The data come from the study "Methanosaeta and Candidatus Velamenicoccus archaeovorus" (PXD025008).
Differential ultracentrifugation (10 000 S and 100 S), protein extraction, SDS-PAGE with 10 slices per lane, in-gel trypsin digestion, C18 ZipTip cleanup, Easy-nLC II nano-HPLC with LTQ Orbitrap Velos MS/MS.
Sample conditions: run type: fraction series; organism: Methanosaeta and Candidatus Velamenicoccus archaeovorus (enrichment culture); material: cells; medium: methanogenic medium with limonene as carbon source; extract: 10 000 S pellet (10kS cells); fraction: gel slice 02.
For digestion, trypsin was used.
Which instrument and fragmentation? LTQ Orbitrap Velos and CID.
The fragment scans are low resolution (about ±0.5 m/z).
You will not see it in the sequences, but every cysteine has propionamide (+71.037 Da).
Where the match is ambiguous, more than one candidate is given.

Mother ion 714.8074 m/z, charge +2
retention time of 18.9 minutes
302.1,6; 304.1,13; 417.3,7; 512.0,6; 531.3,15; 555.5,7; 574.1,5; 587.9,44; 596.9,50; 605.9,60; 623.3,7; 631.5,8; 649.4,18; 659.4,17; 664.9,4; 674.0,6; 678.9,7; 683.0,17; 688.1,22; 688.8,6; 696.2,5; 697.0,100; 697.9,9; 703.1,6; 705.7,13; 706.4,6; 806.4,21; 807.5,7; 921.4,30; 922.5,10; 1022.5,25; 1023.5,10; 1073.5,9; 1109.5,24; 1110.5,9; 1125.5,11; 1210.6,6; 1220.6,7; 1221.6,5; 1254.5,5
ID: MSTSTDM[Oxidation]QNIER 0.99
Modifications: oxidation on M7; Chemical formula: C54H93N17O24S2; Error: -1.3 ppm; Matched intensity: 59%; Backbone bonds with an ion: 11 of 11
Fragment assignments:
mz,ion
302.1,b3-H2O
304.1,y2
417.3,y3
512.0,y8++
531.3,y4
555.5,y9++
596.9,y10-H2O++
605.9,y10++
623.3,b6
649.4,y11++
659.4,y5
705.7,prec-H2O++
806.4,y6
807.5,y6 isotope
921.4,y7
922.5,y7 isotope
1022.5,y8
1023.5,y8 isotope
1109.5,y9
1110.5,y9 isotope
1125.5,b10
1210.6,y10
1254.5,b11